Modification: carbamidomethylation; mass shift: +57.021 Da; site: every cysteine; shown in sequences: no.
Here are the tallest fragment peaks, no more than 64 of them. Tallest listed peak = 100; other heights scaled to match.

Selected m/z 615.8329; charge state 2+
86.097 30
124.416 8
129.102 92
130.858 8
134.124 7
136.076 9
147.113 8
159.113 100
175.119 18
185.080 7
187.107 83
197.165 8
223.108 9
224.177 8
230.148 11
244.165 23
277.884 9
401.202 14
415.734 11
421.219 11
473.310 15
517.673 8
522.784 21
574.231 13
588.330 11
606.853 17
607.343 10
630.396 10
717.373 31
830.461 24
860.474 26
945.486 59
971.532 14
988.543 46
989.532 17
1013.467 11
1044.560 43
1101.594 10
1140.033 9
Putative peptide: SVVDIEDTKPK
Estimated confidence: very high
Close rivals: none
PTMs: none
Chemical formula: C53H91N13O20
Calculated mass: 1229.6503 Da
Matched intensity: 66%
Backbone bonds with an ion: 8 of 10
Protein's organism: Bacillus atrophaeus
Observed mass: 1229.651 Da
Order taken from the database: S1-V2, T8-K9
Fragment annotation:
86.097 30 immonium L/I
124.416 8 unassigned
129.102 92 y1-H2O
130.858 8 unassigned
134.124 7 unassigned
136.076 9 unassigned
147.113 8 y1
159.113 100 a2
175.119 18 unassigned
185.080 7 unassigned
187.107 83 b2
197.165 8 unassigned
223.108 9 unassigned
224.177 8 unassigned
230.148 11 internal TK
244.165 23 y2
277.884 9 unassigned
401.202 14 b4
415.734 11 y7^2
421.219 11 unassigned
473.310 15 y4
517.673 8 unassigned
522.784 21 y9^2
574.231 13 unassigned
588.330 11 y5
606.853 17 unassigned
607.343 10 unassigned
630.396 10 unassigned
717.373 31 y6
830.461 24 y7
860.474 26 unassigned
945.486 59 y8
971.532 14 unassigned
988.543 46 unassigned
989.532 17 unassigned
1013.467 11 unassigned
1044.560 43 y9
1101.594 10 unassigned
1140.033 9 unassigned

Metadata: The origin of the sample is Bacillus atrophaeus ATCC 9372. The sample: strain: ATCC 9372; material: spores; extract: SDS-PAGE single band, trypsin digest. Proteins were digested with trypsin. Source instrument: Q Exactive HF.